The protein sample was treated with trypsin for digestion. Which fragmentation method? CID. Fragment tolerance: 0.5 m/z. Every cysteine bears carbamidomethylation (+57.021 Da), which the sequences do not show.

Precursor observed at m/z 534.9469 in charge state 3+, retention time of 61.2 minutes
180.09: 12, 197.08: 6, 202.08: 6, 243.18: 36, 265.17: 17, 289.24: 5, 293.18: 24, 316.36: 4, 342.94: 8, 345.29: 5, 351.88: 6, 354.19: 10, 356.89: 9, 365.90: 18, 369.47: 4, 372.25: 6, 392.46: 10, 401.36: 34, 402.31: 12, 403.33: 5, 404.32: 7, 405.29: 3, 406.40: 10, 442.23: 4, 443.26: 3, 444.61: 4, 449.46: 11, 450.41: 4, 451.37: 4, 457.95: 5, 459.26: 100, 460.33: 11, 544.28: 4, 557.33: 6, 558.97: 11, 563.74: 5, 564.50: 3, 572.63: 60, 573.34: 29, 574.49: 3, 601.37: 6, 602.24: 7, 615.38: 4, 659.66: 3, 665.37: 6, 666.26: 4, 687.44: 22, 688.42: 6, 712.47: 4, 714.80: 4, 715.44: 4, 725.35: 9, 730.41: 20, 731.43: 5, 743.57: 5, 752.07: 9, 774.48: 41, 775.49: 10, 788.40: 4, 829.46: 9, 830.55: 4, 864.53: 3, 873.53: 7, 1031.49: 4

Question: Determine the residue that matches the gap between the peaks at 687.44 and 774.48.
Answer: Peak-to-peak difference 87.04; matches serine (S), residue mass 87.03.

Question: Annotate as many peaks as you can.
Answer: {"b6-H2O^2": 356.89, "b6^2": 365.90, "a3 or b11^3": 401.36, "y3": 402.31, "b7-H2O^2": 406.40, "y4": 459.26, "y4 13C": 460.33, "b4": 544.28, "b10^2 or y5": 572.63, "b11^2": 601.37, "b12^2": 665.37, "y6": 687.44, "y6 13C": 688.42, "b6-H2O": 712.47, "b6": 730.41, "b6 13C": 731.43, "y7": 774.48, "y7 13C": 775.49, "b7": 829.46, "b7 13C": 830.55, "y8": 873.53, "b9": 1031.49}

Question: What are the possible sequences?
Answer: KYHDSVVSDLGQVR
Posterior probability: 99%